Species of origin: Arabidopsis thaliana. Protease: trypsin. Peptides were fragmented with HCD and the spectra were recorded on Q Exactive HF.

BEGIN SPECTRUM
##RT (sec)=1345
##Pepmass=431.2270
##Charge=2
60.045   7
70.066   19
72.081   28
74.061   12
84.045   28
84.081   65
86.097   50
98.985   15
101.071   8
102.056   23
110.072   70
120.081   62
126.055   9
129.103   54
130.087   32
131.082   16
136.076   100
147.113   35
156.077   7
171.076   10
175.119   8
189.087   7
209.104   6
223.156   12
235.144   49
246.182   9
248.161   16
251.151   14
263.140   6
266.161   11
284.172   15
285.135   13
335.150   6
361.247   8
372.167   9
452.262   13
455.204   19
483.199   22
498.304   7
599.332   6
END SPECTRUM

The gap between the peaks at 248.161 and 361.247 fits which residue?
Subtraction gives 113.086, which matches the residue mass of leucine or isoleucine (L/I) (113.084).

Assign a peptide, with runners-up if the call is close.
1. ESFHITK - 95%

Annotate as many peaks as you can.
147.11 y1, 248.16 y2, 361.25 y3, 498.30 y4, 129.10 y1-H2O, 130.09 y1-NH3, 483.20 b4-H2O, 102.06 a1, 189.09 a2, 372.17 int(SFH), 60.05 imm S, 74.06 imm T, 84.05 imm E-H2O, 84.08 imm K-NH3, 86.10 imm L/I, 110.07 imm H, 120.08 imm F

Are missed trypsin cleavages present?
It has none.

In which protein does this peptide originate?
Vicilin-like seed storage protein At3g22640 (PAP85, Q9LUJ7), residues 144 to 150 (not unique: other genes encoding it, 2).

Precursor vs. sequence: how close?
Compared with the calculated m/z (431.2269), the error amounts to +0.3 ppm.